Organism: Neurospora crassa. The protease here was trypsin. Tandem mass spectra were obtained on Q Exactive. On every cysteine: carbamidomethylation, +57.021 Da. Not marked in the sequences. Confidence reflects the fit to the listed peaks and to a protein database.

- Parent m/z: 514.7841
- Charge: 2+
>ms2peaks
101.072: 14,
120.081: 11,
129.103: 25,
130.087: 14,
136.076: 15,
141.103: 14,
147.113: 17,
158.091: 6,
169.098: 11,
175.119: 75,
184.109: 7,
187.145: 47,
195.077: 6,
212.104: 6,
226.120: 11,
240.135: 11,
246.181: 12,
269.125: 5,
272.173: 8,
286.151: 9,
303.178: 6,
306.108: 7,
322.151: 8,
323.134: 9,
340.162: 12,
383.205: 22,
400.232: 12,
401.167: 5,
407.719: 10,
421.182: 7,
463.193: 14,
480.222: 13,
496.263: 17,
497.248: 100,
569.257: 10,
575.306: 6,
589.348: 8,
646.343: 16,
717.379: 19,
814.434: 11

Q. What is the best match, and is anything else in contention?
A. TLPAAAEEVK (confidence 0.99)

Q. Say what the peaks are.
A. {"y1-H2O": 129.10, "y1-NH3": 130.09, "y1": 147.11, "a2": 187.15, "int(PAA)": 240.14, "y2": 246.18, "int(AAEE)": 401.17, "y8 2+": 407.72, "int(PAAAEE)": 569.26, "y5": 575.31, "y6": 646.34, "y7": 717.38, "y8": 814.43}

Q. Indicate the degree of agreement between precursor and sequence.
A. m/z (calc) = 514.7848; error = -1.3 ppm.

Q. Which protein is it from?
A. Mitochondrial pyruvate carrier (NCU03155, Q7SEX6), residues 143 to 152.

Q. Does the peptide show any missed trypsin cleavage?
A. No missed sites.